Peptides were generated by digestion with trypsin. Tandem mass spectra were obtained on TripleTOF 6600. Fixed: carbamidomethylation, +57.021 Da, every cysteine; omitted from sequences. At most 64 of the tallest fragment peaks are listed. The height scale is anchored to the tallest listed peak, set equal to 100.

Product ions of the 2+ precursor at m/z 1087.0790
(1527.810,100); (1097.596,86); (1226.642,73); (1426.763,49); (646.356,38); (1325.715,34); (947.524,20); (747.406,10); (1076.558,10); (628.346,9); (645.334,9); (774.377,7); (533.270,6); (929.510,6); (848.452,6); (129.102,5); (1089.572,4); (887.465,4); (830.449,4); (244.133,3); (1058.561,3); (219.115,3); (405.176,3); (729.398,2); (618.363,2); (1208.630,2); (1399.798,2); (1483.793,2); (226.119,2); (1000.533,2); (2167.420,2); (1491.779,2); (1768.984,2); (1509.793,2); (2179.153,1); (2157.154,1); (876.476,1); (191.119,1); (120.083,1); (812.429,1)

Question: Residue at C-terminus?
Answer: Arginine (R).

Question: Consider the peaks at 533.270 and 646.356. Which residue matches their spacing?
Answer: The separation is 113.086, consistent with leucine or isoleucine (L/I) at residue mass 113.084.

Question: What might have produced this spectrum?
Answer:
1) AFADKLTTVEPLIEAQEAAR | confident, 99%

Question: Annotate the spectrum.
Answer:
- 1527.810: y_14
- 1097.596: y_10
- 1226.642: y_11
- 1426.763: y_13
- 646.356: b_6
- 1325.715: y_12
- 947.524: b_9
- 747.406: b_7
- 1076.558: b_10
- 628.346: b_6-H2O
- 645.334: y_6
- 774.377: y_7
- 533.270: b_5
- 929.510: b_9-H2O
- 848.452: b_8
- 887.465: y_8
- 830.449: b_8-H2O
- 1058.561: b_10-H2O
- 219.115: b_2
- 405.176: b_4
- 729.398: b_7-H2O
- 618.363: a_6
- 1208.630: y_11-H2O
- 1399.798: b_13
- 1000.533: y_9
- 1768.984: y_16
- 1509.793: y_14-H2O
- 876.476: y_16-NH3++
- 191.119: a_2
- 120.083: imm(F)
- 812.429: y_15-NH3++

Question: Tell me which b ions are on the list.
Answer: b2, b4, b5, b6, b7, b8, b9, b10 and b13.

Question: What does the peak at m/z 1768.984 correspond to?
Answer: It is y_16 at m/z 1768.984: the last 16 residues (KLTTVEPLIEAQEAAR), charge 1+.

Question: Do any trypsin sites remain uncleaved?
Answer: The peptide has 1, after K5.

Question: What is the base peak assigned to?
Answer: m/z 1527.810 is due to y_14, that is, the last 14 residues (TTVEPLIEAQEAAR), charge 1+.